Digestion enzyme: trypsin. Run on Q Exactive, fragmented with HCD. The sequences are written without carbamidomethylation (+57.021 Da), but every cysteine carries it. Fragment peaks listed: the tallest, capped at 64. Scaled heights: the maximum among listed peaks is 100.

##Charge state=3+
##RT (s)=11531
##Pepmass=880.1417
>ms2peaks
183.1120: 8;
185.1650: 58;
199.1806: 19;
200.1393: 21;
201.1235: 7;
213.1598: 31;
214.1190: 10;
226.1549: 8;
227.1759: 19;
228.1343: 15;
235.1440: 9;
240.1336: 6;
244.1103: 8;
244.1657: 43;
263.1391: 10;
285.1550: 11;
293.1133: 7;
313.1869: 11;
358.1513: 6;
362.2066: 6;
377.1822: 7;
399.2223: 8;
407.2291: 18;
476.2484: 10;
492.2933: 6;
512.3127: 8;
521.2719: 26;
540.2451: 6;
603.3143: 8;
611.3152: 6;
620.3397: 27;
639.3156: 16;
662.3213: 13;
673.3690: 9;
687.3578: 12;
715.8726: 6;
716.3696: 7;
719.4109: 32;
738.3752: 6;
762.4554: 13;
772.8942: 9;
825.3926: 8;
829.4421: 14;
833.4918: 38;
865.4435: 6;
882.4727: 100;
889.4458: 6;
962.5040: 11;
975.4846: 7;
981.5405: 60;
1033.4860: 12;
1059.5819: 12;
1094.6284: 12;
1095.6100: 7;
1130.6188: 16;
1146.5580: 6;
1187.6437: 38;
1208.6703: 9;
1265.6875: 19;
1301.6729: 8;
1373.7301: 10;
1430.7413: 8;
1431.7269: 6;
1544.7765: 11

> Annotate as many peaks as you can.
y(2)+ at 244.17, y(3)+ at 407.23, y(4)+ at 521.27, y(5)+ at 620.34, y(6)+ at 719.41, y(7)+ at 882.47, y(8)+ at 981.54, y(9)+ at 1094.63, y(10)+ at 1208.67, y(11)+ at 1265.69, b(2)+ at 213.16, b(4)+ at 399.22, b(5)+ at 512.31, b(7)+ at 762.46, b(8)+ at 833.49, b(10)+ at 1059.58, b(11)+ at 1130.62, b(12)+ at 1187.64, b(13)+ at 1373.73, b(13)++ at 687.36, b(14)+ at 1430.74, b(14)++ at 715.87, b(15)+ at 1544.78, b(15)++ at 772.89, b(16)++ at 829.44, y(2)-H2O+ at 226.15, y(5)-NH3+ at 603.31, y(7)-NH3+ at 865.44, a(2)+ at 185.17, IL-CO internal at 199.18, NL-CO internal at 200.14, VN internal at 214.12, IL internal at 227.18, NL internal at 228.13, VY-CO internal at 235.14, GW internal at 244.11, VY internal at 263.14, GNL internal at 285.16, VVN internal at 313.19, WGN internal at 358.15, VYV internal at 362.21, VNY internal at 377.18, YVVN internal at 476.25, b(14)++ 13C at 716.37

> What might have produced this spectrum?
{"LVEGILHAPEAGWGNLVYVVNYPK": "99%"}

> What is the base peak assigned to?
The signal at m/z 882.4727 is annotated y(7)+: the last 7 residues (YVVNYPK), charge 1+.